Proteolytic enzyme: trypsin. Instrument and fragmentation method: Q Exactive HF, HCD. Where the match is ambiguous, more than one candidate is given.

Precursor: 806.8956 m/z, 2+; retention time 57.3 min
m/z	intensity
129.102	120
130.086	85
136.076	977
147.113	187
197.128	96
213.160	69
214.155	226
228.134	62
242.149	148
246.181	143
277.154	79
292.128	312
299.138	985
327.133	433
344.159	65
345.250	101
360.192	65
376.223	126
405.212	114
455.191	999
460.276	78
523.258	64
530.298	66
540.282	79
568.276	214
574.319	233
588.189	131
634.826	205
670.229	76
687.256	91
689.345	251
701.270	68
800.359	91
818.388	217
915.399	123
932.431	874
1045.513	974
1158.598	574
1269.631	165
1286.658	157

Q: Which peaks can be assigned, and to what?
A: y1+ at 147.11 | y2+ at 246.18 | y3+ at 345.25 | y4+ at 460.28 | y5+ at 574.32 | y6+ at 689.35 | y7+ at 818.39 | y8+ at 932.43 | y9+ at 1045.51 | y9++ at 523.26 | y10+ at 1158.60 | y11+ at 1286.66 | b2+ at 327.13 | b3+ at 455.19 | b4+ at 568.28 | y1-H2O+ at 129.10 | y1-NH3+ at 130.09 | y8-NH3+ at 915.40 | y11-NH3+ at 1269.63 | y11-H2O++ at 634.83 | a2+ at 299.14 | a4+ at 540.28 | internal-QI-CO at 214.16 | internal-IN at 228.13 | internal-QI at 242.15 | internal-YQ at 292.13 | internal-YQI at 405.21 | Imm-Y at 136.08

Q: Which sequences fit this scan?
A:
* YYQIINEDNDVVK	confident, 99%

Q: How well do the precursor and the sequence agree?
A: With a calculated m/z of 806.8963, the error comes to -0.9 ppm.